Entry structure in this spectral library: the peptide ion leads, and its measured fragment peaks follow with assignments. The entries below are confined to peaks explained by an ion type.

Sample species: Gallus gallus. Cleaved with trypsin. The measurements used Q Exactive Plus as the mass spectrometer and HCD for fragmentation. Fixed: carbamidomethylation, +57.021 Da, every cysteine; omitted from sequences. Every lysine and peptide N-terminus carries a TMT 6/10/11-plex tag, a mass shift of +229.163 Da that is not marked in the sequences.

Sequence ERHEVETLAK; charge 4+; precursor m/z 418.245
110.0714[3914] "imm. H"
112.0871[3151] "imm. R-NH3"
230.1697[5682] "whole tag"
376.2749[9999] "y1"
391.2103[3497] "b4(2+)"
440.7442[1732] "b5(2+)"
447.3124[9716] "y2"
505.2667[8359] "b6(2+)"
546.7849[5678] "b7-H2O(2+)"
555.7892[3589] "b7(2+)"
Est. probability: 99%

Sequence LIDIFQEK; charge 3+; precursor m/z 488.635
101.0713[886] "imm. Q"
102.0554[439] "imm. E"
120.0807[9999] "imm. F"
230.1696[2649] "whole tag"
276.1352[325] "internal FQ"
308.1880[767] "y3-H2O(2+)"
315.2582[610] "a1"
343.2528[1439] "b1"
376.2747[4148] "y1"
456.3375[778] "b2"
505.3168[3100] "y2"
571.3641[9560] "b3"
615.3585[363] "y3-H2O"
616.3497[2116] "y3-NH3"
633.3743[1525] "y3"
656.4515[535] "a4"
684.4483[3454] "b4"
Est. probability: 99%

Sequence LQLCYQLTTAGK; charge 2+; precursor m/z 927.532
136.0758[1228] "imm. Y"
230.1698[9999] "whole tag"
315.2614[1284] "a1"
343.2524[3677] "b1"
376.2734[3240] "y1"
433.2945[3311] "y2"
471.3098[3979] "b2"
504.3338[1011] "y3"
584.3949[1790] "b3"
605.3763[1565] "y4"
706.4169[1172] "y5"
744.4311[1313] "b4"
919.0013[1139] "prec-NH3(2+)"
1035.5337[1650] "b6"
1270.6508[1657] "y9"
Est. probability: 99%

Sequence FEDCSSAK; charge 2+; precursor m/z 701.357
230.1698[9999] "whole tag"
349.2445[1536] "a1"
376.2760[3030] "y1"
377.2380[2446] "b1"
447.3142[1471] "y2"
478.2836[637] "a2"
506.2825[1759] "b2"
534.3441[1732] "y3"
621.3014[6820] "b3"
692.3485[1992] "prec-H2O(2+)"
781.4156[4609] "y5"
868.3657[1248] "b5"
896.4343[2291] "y6"
937.3984[407] "b6-H2O"
955.3959[1284] "b6"
998.4445[520] "a7"
1008.4191[317] "b7-H2O"
1025.4786[2285] "y7"
1026.4432[1576] "b7"
Est. probability: 99%

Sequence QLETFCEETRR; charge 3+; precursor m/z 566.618
101.0710[691] "imm. Q"
102.0552[2371] "imm. E"
112.0869[2502] "imm. R-NH3"
120.0807[9999] "imm. F"
133.0429[3017] "imm. C(cam)"
158.0922[652] "y1-NH3"
175.1187[6822] "y1"
216.6370[2927] "y3(2+)"
230.1697[3456] "whole tag"
243.1338[578] "internal LE"
281.1586[1641] "y4(2+)"
290.0806[566] "internal CE"
330.2328[1214] "a1"
358.2278[4680] "b1"
415.2410[1269] "y3-NH3"
425.6949[823] "y6(2+)"
471.3113[3892] "b2"
499.2299[739] "y7(2+)"
544.2830[1572] "y4-NH3"
549.7523[2259] "y8(2+)"
560.6156[1532] "prec-H2O(3+)"
572.3577[561] "a3"
600.3536[5984] "b3"
670.8159[1442] "y10(2+)"
683.3901[1772] "b4-H2O"
690.3481[600] "y5"
701.4021[4965] "b4"
820.4707[534] "a5"
830.4576[527] "b5-H2O"
833.3557[2798] "y6-NH3"
848.4689[1340] "b5"
850.3801[537] "y6"
980.4231[1130] "y7-NH3"
1081.4720[805] "y8-NH3"
Est. probability: 99%